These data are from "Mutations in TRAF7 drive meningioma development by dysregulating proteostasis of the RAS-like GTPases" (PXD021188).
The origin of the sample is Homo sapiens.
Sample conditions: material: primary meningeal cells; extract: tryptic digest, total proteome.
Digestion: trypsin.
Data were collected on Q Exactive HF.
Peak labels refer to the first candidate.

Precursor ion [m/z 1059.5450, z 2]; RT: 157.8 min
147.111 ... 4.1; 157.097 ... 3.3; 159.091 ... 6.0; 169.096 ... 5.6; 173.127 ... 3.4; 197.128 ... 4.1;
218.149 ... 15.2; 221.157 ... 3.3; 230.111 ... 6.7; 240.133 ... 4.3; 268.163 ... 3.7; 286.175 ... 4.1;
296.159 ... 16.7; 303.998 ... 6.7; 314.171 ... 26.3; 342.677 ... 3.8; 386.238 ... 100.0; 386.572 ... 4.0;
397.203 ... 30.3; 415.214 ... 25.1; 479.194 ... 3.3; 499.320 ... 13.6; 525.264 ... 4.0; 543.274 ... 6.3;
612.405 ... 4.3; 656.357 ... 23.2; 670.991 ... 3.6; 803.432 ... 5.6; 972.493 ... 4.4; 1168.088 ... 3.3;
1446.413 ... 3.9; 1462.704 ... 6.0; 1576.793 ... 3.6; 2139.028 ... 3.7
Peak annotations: 147.111 y1 +K | 218.149 y2 +A | 386.238 y4 +PA | 499.320 y5 +L | 612.405 y6 +L | 1462.704 y13 | 314.171 b3 +(+42.01)-ASI | 415.214 b4 +T | 543.274 b5 +Q | 656.357 b6 +L | 803.432 b7 +F | 296.159 b3-H2O | 397.203 b4-H2O | 525.264 b5-H2O | 286.175 a3 | 169.096 int PA | 230.111 int TQ | 240.133 int PAA
Interpretation: (+42.01)-ASITQLFDDLC(+57.02)EALLPAAK
Chance of being right: 0.99
Calculated monoisotopic mass: 2117.0715 Da
Precursor mass error: +1.9 ppm
Cleavages seen: 10 of 18
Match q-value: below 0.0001
Residues whose order the peaks leave open: A1-I3, D8-A13, P16-A17